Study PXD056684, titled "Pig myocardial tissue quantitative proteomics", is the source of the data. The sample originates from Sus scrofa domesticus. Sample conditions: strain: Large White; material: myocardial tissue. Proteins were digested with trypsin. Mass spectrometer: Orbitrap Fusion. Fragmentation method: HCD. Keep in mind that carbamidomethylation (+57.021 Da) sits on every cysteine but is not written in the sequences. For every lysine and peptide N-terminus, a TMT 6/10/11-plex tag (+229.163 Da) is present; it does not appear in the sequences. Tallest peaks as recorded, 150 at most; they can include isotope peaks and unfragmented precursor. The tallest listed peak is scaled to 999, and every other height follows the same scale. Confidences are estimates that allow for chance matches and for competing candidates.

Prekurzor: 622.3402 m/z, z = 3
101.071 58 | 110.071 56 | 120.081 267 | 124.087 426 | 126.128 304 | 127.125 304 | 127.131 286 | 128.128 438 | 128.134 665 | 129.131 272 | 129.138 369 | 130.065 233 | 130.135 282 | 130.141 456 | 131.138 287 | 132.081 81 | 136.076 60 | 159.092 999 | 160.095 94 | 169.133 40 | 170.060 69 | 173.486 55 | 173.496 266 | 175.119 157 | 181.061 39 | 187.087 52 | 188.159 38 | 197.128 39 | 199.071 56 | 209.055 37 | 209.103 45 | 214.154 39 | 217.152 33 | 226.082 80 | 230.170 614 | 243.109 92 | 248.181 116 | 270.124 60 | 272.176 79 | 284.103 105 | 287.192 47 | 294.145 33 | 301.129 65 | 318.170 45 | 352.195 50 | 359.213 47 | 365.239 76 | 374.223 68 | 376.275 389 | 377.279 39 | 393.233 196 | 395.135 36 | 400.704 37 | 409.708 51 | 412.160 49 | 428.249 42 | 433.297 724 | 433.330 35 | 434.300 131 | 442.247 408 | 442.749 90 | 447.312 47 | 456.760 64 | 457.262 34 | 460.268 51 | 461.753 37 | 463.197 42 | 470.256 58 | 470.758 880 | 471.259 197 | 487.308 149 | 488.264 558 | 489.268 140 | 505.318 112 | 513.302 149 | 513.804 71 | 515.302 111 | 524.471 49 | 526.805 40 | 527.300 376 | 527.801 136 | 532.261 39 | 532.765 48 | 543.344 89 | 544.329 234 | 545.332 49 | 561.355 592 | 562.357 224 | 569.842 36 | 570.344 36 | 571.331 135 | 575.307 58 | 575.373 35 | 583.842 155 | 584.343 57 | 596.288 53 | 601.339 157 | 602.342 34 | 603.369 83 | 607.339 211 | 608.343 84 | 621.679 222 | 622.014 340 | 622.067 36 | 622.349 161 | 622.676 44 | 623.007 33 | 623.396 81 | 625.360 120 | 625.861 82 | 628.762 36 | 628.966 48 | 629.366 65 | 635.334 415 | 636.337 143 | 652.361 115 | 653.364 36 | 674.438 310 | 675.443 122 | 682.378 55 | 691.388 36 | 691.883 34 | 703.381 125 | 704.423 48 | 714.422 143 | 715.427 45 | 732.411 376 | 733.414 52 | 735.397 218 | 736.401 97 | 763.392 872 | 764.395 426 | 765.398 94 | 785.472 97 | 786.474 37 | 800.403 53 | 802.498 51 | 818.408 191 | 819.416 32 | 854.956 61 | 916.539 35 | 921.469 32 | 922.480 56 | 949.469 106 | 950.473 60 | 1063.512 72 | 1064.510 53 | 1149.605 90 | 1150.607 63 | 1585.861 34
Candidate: GSNFQWNQLQGK 99%
Mods: only the fixed ones
Monoisotopic mass: 1863.9997 Da
Error: -0.5 ppm
Bond coverage: 11 of 11
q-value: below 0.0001
Precursor neutral mass: 1863.999 Da
Ions assigned:
- 376.28: y(1) +K
- 433.30: y(2) +G
- 217.15: y(2)^2+
- 561.36: y(3) +Q
- 674.44: y(4) +L
- 802.50: y(5) +Q
- 916.54: y(6) +N
- 287.19: b(1) +G
- 374.22: b(2) +S
- 488.26: b(3) +N
- 635.33: b(4) +F
- 763.39: b(5) +Q
- 949.47: b(6) +W
- 1063.51: b(7) +N
- 543.34: y(3)-H2O
- 544.33: y(3)-NH3
- 785.47: y(5)-NH3
- 470.26: b(3)-H2O
- 460.27: a(3)
- 607.34: a(4)
- 735.40: a(5)
- 243.11: internal-NQ
- 301.13: internal-WN
- 101.07: imm(Q)
- 120.08: imm(F)
- 159.09: imm(W)
- 230.17: intact tag
- 126.13: reporter ion
- 127.13: reporter ion
- 127.13: reporter ion
- 128.13: reporter ion
- 128.13: reporter ion
- 129.13: reporter ion
- 129.14: reporter ion
- 130.14: reporter ion
- 130.14: reporter ion
- 131.14: reporter ion
- 160.10: imm(W) M+1
- 377.28: y(1) M+1
- 434.30: y(2) M+1
- 489.27: b(3) M+1
- 545.33: y(3)-NH3 M+1
- 562.36: y(3) M+1
- 608.34: a(4) M+1
- 636.34: b(4) M+1
- 675.44: y(4) M+1
- 736.40: a(5) M+1
- 764.40: b(5) M+1
- 765.40: b(5) M+2
- 786.47: y(5)-NH3 M+1
- 950.47: b(6) M+1
- 1064.51: b(7) M+1